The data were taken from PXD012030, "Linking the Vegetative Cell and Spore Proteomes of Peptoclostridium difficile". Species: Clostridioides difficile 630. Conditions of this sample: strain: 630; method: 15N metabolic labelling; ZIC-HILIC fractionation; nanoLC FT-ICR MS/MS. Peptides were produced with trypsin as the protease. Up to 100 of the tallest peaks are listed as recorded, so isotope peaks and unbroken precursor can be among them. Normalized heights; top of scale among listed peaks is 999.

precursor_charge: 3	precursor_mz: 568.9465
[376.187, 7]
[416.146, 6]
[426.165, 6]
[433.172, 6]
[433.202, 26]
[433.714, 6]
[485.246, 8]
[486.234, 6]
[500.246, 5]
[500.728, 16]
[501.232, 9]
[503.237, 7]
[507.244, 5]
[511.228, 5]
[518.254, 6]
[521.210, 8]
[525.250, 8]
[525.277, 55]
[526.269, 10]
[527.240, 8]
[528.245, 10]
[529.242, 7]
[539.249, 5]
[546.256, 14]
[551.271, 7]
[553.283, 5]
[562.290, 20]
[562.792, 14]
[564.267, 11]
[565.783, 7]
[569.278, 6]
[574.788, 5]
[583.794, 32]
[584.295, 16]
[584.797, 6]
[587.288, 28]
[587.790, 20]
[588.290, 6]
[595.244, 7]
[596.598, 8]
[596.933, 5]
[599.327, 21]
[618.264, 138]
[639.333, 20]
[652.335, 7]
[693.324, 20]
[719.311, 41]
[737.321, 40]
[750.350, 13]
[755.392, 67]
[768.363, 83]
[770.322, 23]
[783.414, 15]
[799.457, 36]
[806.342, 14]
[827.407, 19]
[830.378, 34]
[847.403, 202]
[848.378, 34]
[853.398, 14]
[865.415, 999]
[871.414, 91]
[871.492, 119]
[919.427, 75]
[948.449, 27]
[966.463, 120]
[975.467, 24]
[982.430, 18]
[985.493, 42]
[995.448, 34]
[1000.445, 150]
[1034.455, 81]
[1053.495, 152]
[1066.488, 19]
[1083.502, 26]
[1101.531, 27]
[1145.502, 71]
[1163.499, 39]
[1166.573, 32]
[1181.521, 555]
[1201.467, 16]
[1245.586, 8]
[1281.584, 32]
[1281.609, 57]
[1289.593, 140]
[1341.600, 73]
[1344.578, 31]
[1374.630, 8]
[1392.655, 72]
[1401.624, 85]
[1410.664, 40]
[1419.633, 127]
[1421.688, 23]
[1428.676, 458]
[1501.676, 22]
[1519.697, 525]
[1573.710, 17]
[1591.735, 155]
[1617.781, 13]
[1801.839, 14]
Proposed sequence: LYFDLSTPGPNHDTK (0.99)
Elemental formula: C77H113N19O25; Error: +1.3 ppm; Share of listed intensity explained: 43%; Protein match: Spore coat protein-manganese catalase (cotG, Q186C1); Position in protein: 197-211
Fragment assignments: [(376.187, "internal FDL"), (426.165, "internal YFD"), (500.246, "y4"), (503.237, "internal PGPNH"), (539.249, "b4"), (574.788, "y11-H2O 2+"), (583.794, "y11 2+"), (584.295, "y11 2+ isotope"), (584.797, "y11 2+ 2nd isotope"), (618.264, "internal PGPNHD"), (652.335, "b5"), (750.350, "y7-H2O"), (768.363, "y7"), (847.403, "y8-H2O"), (865.415, "y8"), (948.449, "y9-H2O"), (966.463, "y9"), (1053.495, "y10"), (1166.573, "y11"), (1281.609, "y12"), (1410.664, "y13-H2O"), (1428.676, "y13"), (1591.735, "y14")]